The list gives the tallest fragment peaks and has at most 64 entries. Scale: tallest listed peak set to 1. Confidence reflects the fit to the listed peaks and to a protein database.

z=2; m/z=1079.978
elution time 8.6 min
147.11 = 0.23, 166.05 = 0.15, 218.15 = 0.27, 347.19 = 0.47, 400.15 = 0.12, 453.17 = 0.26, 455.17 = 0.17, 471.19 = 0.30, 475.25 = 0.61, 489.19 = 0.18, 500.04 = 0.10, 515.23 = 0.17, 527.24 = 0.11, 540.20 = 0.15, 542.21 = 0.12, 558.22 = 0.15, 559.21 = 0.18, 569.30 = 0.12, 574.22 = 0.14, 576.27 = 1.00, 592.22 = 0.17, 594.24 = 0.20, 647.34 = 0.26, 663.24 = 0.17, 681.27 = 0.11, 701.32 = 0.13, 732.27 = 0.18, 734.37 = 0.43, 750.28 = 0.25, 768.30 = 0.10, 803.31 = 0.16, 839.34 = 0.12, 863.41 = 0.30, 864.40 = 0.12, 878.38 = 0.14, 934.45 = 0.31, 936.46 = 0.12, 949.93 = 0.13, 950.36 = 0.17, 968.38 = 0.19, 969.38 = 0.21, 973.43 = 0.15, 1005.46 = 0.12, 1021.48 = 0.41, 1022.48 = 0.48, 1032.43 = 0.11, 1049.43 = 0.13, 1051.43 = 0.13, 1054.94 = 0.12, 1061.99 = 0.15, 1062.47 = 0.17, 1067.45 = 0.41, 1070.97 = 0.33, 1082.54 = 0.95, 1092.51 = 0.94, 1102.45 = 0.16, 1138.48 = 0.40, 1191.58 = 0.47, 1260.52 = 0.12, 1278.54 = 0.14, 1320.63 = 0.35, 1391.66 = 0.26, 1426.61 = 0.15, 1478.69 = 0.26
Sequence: SSSSSASSSAEVASAESATQEAK (prob. 99%)
Modified residues: none | Matched intensity: 57% | Bond coverage: 15 of 22 | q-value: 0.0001 | Observed mass: 2157.941 Da
Matched peaks: 147.11 -> y1; 218.15 -> y2; 347.19 -> y3; 475.25 -> y4; 489.19 -> b6-H2O; 594.24 -> b7; 647.34 -> y6; 681.27 -> b8; 734.37 -> y7; 750.28 -> b9-H2O; 768.30 -> b9; 839.34 -> b10; 863.41 -> y8; 934.45 -> y9; 950.36 -> b11-H2O; 968.38 -> b11; 969.38 -> b11 M+1; 1021.48 -> y10; 1022.48 -> y10 M+1; 1049.43 -> b12-H2O; 1067.45 -> b12; 1070.97 -> p-H2O^2; 1092.51 -> y11; 1138.48 -> b13; 1191.58 -> y12; 1278.54 -> b15-H2O; 1320.63 -> y13; 1391.66 -> y14; 1478.69 -> y15

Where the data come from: Sampled organism(s): Methylotuvimicrobium alcaliphilum 20Z. Batch cultures in 10 ml Pi medium (3% NaCl) under methane:air at 30°C; cells harvested at 24 and 48 h, stored at −80°C; whole-proteome digestion and LC-MS/MS per published protocol; label-free NSAF quantification. Experimental condition: material: cells; medium: Pi medium with methane. Digested with trypsin. The data come from 6550 iFunnel Q-TOF LC/MS.